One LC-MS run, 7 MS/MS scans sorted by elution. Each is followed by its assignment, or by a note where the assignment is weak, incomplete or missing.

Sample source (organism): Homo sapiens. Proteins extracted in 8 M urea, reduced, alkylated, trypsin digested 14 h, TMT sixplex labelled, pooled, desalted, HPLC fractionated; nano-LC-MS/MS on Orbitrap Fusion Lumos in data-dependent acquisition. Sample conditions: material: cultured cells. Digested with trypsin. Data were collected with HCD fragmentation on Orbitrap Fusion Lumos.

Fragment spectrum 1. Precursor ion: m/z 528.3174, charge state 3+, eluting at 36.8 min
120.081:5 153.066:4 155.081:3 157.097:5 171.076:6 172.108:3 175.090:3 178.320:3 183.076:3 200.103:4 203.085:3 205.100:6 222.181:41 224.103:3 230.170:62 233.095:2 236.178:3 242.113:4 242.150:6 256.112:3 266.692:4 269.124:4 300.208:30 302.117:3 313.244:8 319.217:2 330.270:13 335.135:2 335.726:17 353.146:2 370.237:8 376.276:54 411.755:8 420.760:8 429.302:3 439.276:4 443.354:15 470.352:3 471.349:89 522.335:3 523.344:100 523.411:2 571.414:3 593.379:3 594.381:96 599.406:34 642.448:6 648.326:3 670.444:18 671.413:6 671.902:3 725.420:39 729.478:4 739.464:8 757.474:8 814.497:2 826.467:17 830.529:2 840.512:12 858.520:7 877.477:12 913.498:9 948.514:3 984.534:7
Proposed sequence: K(+229.16)IQASTMAFK(+229.16)
Estimated confidence: 95%
Modifications: a TMT 6/10/11-plex tag on K1 and a TMT 6/10/11-plex tag on K10; Molecular formula: C66[13C]8H125N15[15N]2O18S; Protein: Transgelin-2 (TAGLN2, P37802); Residues the ladder does not order: K1-I2
Peak labels:
120.081 5 imm F
153.066 4 unknown
155.081 3 unknown
157.097 5 unknown
171.076 6 unknown
172.108 3 internal QA-CO
175.090 3 internal MA-CO
178.320 3 unknown
183.076 3 unknown
200.103 4 internal QA
203.085 3 internal MA
205.100 6 internal TM-CO
222.181 41 unknown
224.103 3 unknown
230.170 62 intact tag
233.095 2 internal TM
236.178 3 b2^2
242.113 4 unknown
242.150 6 internal IQ
256.112 3 unknown
266.692 4 unknown
269.124 4 unknown
300.208 30 b3^2
302.117 3 unknown
313.244 8 unknown
319.217 2 unknown
330.270 13 a1
335.135 2 unknown
335.726 17 b4^2
353.146 2 unknown
370.237 8 b5-H2O^2
376.276 54 y1
411.755 8 unknown
420.760 8 b6-H2O^2
429.302 3 unknown
439.276 4 unknown
443.354 15 a2
470.352 3 unknown
471.349 89 b2
522.335 3 unknown
523.344 100 y2
523.411 2 unknown
571.414 3 a3
593.379 3 unknown
594.381 96 y3
599.406 34 b3
642.448 6 a4
648.326 3 unknown
670.444 18 b4
671.413 6 unknown
671.902 3 unknown
725.420 39 y4
729.478 4 a5
739.464 8 b5-H2O
757.474 8 b5
814.497 2 unknown
826.467 17 y5
830.529 2 a6
840.512 12 b6-H2O
858.520 7 b6
877.477 12 unknown
913.498 9 y6
948.514 3 unknown
984.534 7 y7

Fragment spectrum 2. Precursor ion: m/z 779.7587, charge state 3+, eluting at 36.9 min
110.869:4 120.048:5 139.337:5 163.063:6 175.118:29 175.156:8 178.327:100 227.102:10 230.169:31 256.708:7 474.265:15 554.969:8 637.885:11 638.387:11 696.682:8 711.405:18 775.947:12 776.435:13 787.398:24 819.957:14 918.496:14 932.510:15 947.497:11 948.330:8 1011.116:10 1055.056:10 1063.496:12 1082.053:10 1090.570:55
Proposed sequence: SK(+229.16)GC(+57.02)GVVK(+229.16)FESPEVAER
Estimated confidence: 80%
Other contenders: something unlisted, 20%
Peak labels:
110.869 4 unknown
120.048 5 unknown
139.337 5 unknown
163.063 6 unknown
175.118 29 y1
175.156 8 unknown
178.327 100 unknown
227.102 10 unknown
230.169 31 intact tag
256.708 7 unknown
474.265 15 y4
554.969 8 unknown
637.885 11 b8^2
638.387 11 b8^2 M+1
696.682 8 unknown
711.405 18 unknown
775.947 12 b10^2
776.435 13 unknown
787.398 24 y7
819.957 14 unknown
918.496 14 y14^2
932.510 15 b13^2
947.497 11 unknown
948.330 8 unknown
1011.116 10 unknown
1055.056 10 unknown
1063.496 12 y9
1082.053 10 unknown
1090.570 55 unknown

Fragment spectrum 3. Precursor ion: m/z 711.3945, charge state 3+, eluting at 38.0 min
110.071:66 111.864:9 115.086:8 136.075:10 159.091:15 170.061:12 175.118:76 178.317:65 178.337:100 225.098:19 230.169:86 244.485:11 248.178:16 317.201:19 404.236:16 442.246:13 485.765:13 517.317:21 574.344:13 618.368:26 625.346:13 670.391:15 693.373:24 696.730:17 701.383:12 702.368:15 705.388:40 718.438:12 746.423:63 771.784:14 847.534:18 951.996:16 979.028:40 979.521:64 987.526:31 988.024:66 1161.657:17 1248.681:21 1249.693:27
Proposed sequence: (+229.16)-SSLTQHSWQSLK(+229.16)DR via the M+1 peak
Estimated confidence: 99%
Modifications: a TMT 6/10/11-plex tag on the N-terminus and a TMT 6/10/11-plex tag on K12; Molecular formula: C87[13C]8H153N25[15N]2O28; Protein: Telomeric repeat-binding factor 2-interacting protein 1 (TERF2IP, Q9NYB0); Residues the ladder does not order: W8-Q9, S10-D13
Peak labels:
110.071 66 imm H
111.864 9 unknown
115.086 8 unknown
136.075 10 unknown
159.091 15 imm W
170.061 12 unknown
175.118 76 y1
178.317 65 unknown
178.337 100 unknown
225.098 19 internal HS
230.169 86 intact tag
244.485 11 unknown
248.178 16 unknown
317.201 19 b1
404.236 16 b2
442.246 13 b6^2
485.765 13 b7^2
517.317 21 b3
574.344 13 unknown
618.368 26 b4
625.346 13 unknown
670.391 15 unknown
693.373 24 y9^2
696.730 17 unknown
701.383 12 unknown
702.368 15 unknown
705.388 40 precursor-NH3^3
718.438 12 unknown
746.423 63 b5
771.784 14 unknown
847.534 18 y5
951.996 16 unknown
979.028 40 b13^2
979.521 64 b13^2 M+1
987.526 31 unknown
988.024 66 unknown
1161.657 17 y7
1248.681 21 y8
1249.693 27 y8 M+1

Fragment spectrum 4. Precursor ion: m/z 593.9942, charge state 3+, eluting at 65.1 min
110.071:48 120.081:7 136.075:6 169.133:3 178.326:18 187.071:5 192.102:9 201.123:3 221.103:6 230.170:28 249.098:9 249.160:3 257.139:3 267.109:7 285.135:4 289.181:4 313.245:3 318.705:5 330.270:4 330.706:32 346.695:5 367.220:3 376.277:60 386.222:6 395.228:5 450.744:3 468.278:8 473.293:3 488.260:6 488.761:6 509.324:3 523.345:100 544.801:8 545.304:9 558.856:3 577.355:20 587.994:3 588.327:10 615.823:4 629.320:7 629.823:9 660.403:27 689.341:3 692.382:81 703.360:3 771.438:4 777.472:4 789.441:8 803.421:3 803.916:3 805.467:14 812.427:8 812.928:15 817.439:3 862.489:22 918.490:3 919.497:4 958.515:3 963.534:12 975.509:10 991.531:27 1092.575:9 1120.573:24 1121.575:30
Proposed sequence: (+229.16)-FK(+72.02)DLGEEHFK(+229.16)
Estimated confidence: 75%
Other contenders: something unlisted, 25%
Peak labels:
110.071 48 imm H
120.081 7 imm F
136.075 6 unknown
169.133 3 unknown
178.326 18 unknown
187.071 5 internal GE
192.102 9 unknown
201.123 3 unknown
221.103 6 unknown
230.170 28 intact tag
249.098 9 internal EH-H2O
249.160 3 unknown
257.139 3 internal HF-CO
267.109 7 internal EH
285.135 4 internal HF
289.181 4 b2^2
313.245 3 unknown
318.705 5 unknown
330.270 4 unknown
330.706 32 y3^2
346.695 5 b3^2
367.220 3 unknown
376.277 60 y1
386.222 6 y4-H2O^2
395.228 5 y4^2
450.744 3 y5-H2O^2
468.278 8 unknown
473.293 3 unknown
488.260 6 y6^2
488.761 6 y6^2 M+1
509.324 3 unknown
523.345 100 y2
544.801 8 y7^2
545.304 9 y7^2 M+1
558.856 3 unknown
577.355 20 b2
587.994 3 precursor-H2O^3
588.327 10 unknown
615.823 4 unknown
629.320 7 b8^2
629.823 9 b8^2 M+1
660.403 27 y3
689.341 3 unknown
692.382 81 b3
703.360 3 unknown
771.438 4 y4-H2O
777.472 4 a4
789.441 8 y4
803.421 3 unknown
803.916 3 unknown
805.467 14 b4
812.427 8 unknown
812.928 15 unknown
817.439 3 unknown
862.489 22 b5
918.490 3 y5
919.497 4 y5 M+1
958.515 3 unknown
963.534 12 a6
975.509 10 y6
991.531 27 b6
1092.575 9 a7
1120.573 24 b7
1121.575 30 b7 M+1

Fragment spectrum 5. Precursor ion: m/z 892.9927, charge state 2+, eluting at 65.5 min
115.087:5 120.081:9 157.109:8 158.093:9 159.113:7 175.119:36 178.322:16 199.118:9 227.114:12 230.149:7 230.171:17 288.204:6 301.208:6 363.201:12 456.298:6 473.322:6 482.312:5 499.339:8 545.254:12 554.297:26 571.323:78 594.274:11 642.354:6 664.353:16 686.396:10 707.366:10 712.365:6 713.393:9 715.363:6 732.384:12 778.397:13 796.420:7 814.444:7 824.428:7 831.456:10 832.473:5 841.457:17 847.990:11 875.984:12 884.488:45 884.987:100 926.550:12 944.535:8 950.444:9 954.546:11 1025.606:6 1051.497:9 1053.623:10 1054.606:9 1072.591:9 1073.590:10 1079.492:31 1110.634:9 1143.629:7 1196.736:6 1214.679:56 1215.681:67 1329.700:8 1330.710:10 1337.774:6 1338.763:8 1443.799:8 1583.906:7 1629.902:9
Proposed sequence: RSVLDAAQIVGLNC(+57.02)LR
Estimated confidence: 99%
Modifications: carbamidomethylation on C14; Molecular formula: C75H133N25O23S; Protein: Heat shock protein 105 kDa (HSPH1, Q92598); Residues the ladder does not order: R1-L4, L12-N13
Peak labels:
115.087 5 unknown
120.081 9 unknown
157.109 8 y1-H2O
158.093 9 y1-NH3
159.113 7 unknown
175.119 36 y1
178.322 16 unknown
199.118 9 unknown
227.114 12 b2-NH3
230.149 7 unknown
230.171 17 unknown
288.204 6 y2
301.208 6 unknown
363.201 12 unknown
456.298 6 b4
473.322 6 unknown
482.312 5 unknown
499.339 8 unknown
545.254 12 y4-NH3
554.297 26 b5-NH3
571.323 78 b5
594.274 11 unknown
642.354 6 b6
664.353 16 unknown
686.396 10 unknown
707.366 10 unknown
712.365 6 unknown
713.393 9 b7
715.363 6 y6-NH3
732.384 12 y6
778.397 13 unknown
796.420 7 unknown
814.444 7 unknown
824.428 7 b8-NH3
831.456 10 y7
832.473 5 unknown
841.457 17 b8
847.990 11 unknown
875.984 12 unknown
884.488 45 precursor-NH3^2
884.987 100 unknown
926.550 12 a9
944.535 8 y8
950.444 9 unknown
954.546 11 b9
1025.606 6 unknown
1051.497 9 unknown
1053.623 10 b10
1054.606 9 unknown
1072.591 9 y9
1073.590 10 y9 M+1
1079.492 31 unknown
1110.634 9 b11
1143.629 7 y10
1196.736 6 unknown
1214.679 56 y11
1215.681 67 y11 M+1
1329.700 8 y12
1330.710 10 y12 M+1
1337.774 6 b13
1338.763 8 unknown
1443.799 8 unknown
1583.906 7 unknown
1629.902 9 unknown

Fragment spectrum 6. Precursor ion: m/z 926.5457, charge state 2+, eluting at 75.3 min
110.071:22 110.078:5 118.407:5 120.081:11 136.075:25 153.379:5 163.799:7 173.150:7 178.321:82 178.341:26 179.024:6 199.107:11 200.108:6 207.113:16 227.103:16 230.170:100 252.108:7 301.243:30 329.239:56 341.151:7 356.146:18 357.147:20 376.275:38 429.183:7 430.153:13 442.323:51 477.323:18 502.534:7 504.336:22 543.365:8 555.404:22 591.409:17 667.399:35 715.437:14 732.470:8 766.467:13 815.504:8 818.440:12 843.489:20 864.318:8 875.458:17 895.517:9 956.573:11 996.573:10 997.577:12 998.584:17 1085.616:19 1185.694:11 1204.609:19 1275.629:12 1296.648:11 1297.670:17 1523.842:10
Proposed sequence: (+229.16)-VILC(+57.02)QLEVYQK(+229.16) via the M+1 peak
Estimated confidence: 99%
Modifications: a TMT 6/10/11-plex tag on the N-terminus, carbamidomethylation on C4 and a TMT 6/10/11-plex tag on K11; Molecular formula: C79[13C]8H145N17[15N]2O22S; Protein: BRCA1-A complex subunit RAP80 (UIMC1, Q96RL1); Residues the ladder does not order: none
Peak labels:
110.071 22 unknown
110.078 5 unknown
118.407 5 unknown
120.081 11 unknown
136.075 25 imm Y
153.379 5 unknown
163.799 7 unknown
173.150 7 unknown
178.321 82 unknown
178.341 26 unknown
179.024 6 unknown
199.107 11 unknown
200.108 6 unknown
207.113 16 unknown
227.103 16 unknown
230.170 100 intact tag
252.108 7 unknown
301.243 30 a1
329.239 56 b1
341.151 7 unknown
356.146 18 unknown
357.147 20 unknown
376.275 38 y1
429.183 7 unknown
430.153 13 unknown
442.323 51 b2
477.323 18 unknown
502.534 7 unknown
504.336 22 y2
543.365 8 unknown
555.404 22 b3
591.409 17 unknown
667.399 35 y3
715.437 14 b4
732.470 8 unknown
766.467 13 y4
815.504 8 a5
818.440 12 unknown
843.489 20 b5
864.318 8 unknown
875.458 17 unknown
895.517 9 y5
956.573 11 b6
996.573 10 unknown
997.577 12 unknown
998.584 17 unknown
1085.616 19 b7
1185.694 11 unknown
1204.609 19 unknown
1275.629 12 unknown
1296.648 11 unknown
1297.670 17 unknown
1523.842 10 unknown

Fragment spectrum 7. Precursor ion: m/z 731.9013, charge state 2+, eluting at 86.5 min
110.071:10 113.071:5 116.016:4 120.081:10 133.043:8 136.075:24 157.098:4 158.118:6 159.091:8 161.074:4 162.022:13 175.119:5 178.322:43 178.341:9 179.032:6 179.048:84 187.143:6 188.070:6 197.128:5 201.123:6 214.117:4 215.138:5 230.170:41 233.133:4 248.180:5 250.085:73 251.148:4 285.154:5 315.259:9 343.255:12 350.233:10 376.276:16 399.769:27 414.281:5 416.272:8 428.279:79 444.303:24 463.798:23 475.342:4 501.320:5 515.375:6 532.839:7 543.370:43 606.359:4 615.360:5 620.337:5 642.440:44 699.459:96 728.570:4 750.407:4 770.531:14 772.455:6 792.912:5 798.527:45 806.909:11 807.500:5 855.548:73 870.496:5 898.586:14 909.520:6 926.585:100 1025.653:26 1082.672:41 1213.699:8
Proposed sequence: (+229.16)-ITVVGVGAVGMAC(+57.02)
Estimated confidence: 99%
Modifications: a TMT 6/10/11-plex tag on the N-terminus and carbamidomethylation on C13; Molecular formula: C60[13C]4H112N15[15N]O18S2; Protein: L-lactate dehydrogenase A chain (LDHA, P00338); Residues the ladder does not order: none
Peak labels:
110.071 10 unknown
113.071 5 unknown
116.016 4 unknown
120.081 10 unknown
133.043 8 imm C(cam)
136.075 24 unknown
157.098 4 internal VG
158.118 6 unknown
159.091 8 unknown
161.074 4 unknown
162.022 13 unknown
175.119 5 unknown
178.322 43 unknown
178.341 9 unknown
179.032 6 unknown
179.048 84 y1
187.143 6 unknown
188.070 6 unknown
197.128 5 unknown
201.123 6 internal TV
214.117 4 internal GVG
215.138 5 unknown
230.170 41 intact tag
233.133 4 unknown
248.180 5 unknown
250.085 73 y2
251.148 4 unknown
285.154 5 internal GVGA
315.259 9 a1
343.255 12 b1
350.233 10 unknown
376.276 16 unknown
399.769 27 unknown
414.281 5 unknown
416.272 8 unknown
428.279 79 unknown
444.303 24 b2
463.798 23 unknown
475.342 4 unknown
501.320 5 unknown
515.375 6 a3
532.839 7 unknown
543.370 43 b3
606.359 4 unknown
615.360 5 unknown
620.337 5 unknown
642.440 44 b4
699.459 96 b5
728.570 4 unknown
750.407 4 unknown
770.531 14 a6
772.455 6 unknown
792.912 5 unknown
798.527 45 b6
806.909 11 unknown
807.500 5 unknown
855.548 73 b7
870.496 5 unknown
898.586 14 a8
909.520 6 unknown
926.585 100 b8
1025.653 26 b9
1082.672 41 b10
1213.699 8 unknown